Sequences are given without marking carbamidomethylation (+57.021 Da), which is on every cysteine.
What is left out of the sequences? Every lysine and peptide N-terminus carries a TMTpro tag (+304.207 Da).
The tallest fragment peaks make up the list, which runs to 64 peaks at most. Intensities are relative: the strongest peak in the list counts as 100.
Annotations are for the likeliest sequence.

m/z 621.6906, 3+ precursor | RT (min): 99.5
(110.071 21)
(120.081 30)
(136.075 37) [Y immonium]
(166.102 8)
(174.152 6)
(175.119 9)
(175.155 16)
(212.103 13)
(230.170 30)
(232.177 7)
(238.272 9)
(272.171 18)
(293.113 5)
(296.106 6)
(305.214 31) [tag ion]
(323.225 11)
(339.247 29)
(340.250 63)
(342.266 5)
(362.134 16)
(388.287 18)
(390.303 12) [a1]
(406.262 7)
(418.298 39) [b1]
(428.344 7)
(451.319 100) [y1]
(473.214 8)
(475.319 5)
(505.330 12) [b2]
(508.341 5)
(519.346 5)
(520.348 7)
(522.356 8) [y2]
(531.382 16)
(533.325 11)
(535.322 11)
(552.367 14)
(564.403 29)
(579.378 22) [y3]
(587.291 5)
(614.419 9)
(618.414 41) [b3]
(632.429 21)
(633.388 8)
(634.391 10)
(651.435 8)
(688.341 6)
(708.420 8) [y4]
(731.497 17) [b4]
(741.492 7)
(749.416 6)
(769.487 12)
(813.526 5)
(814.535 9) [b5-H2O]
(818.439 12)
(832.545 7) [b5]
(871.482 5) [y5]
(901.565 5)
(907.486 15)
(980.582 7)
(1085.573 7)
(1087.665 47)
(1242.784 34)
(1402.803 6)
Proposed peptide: LSLITCYEGAK [0.99]
Modifications: only the fixed ones
Molecular formula: C71[13C]14H141N15[15N]4O24S
Theoretical neutral mass: 1862.0469 Da
Mass error: +1.7 ppm
Matched intensity: 34%
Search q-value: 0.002
Protein: Protein RRP5 homolog (Pdcd11, Q6NS46)
Protein positions: 530-540
Organism: Mus musculus
Observed mass: 1862.050 Da
Order taken from the database: none

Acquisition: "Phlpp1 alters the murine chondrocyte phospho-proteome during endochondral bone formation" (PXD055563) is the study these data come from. The sample analysed here came from Mus musculus. Sample conditions: material: chondrocytes; extract: total protein (unenriched); fraction: 06. Protein digestion was performed with trypsin. The mass spectrometer used for acquisition was Orbitrap Fusion Lumos.